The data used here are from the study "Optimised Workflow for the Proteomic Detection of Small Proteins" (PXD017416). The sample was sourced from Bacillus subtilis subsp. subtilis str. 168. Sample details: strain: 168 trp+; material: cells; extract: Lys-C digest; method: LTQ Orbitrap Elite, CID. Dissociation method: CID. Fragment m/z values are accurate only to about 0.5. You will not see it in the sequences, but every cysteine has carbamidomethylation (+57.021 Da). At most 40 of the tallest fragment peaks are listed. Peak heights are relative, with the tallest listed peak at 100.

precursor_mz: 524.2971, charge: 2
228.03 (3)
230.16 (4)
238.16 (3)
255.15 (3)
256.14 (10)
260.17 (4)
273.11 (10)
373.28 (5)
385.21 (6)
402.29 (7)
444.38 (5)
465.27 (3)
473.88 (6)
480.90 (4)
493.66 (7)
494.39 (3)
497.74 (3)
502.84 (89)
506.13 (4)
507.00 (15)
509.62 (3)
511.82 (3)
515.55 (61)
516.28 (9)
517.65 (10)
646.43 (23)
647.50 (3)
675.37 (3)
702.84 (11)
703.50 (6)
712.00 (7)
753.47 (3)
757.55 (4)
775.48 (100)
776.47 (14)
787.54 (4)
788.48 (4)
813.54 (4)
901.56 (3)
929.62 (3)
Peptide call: TK(+43.01)EMAAILK (0.85)
Modified residues: carbamylation on K2
Monoisotopic mass: 1046.5794 Da
Matched intensity: 59%
Bonds covered: 7 of 8
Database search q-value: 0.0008
From protein: Large ribosomal subunit protein uL4 (rplD, P42921)
Residues: 136-144
Organism: Bacillus subtilis
Neutral mass: 1046.580 Da
Ion assignments: {"255.15": "b2-18", "256.14": "b2-17", "260.17": "y2", "273.11": "b2", "373.28": "y3", "385.21": "b3-17", "402.29": "b3", "444.38": "y4", "473.88": "y8^2", "515.55": "prec-18^2", "516.28": "b4-17", "646.43": "y6", "647.50": "y6 isotope", "675.37": "b6", "757.55": "y7-18", "775.48": "y7", "776.47": "y7 isotope", "901.56": "b8", "929.62": "y8-17"}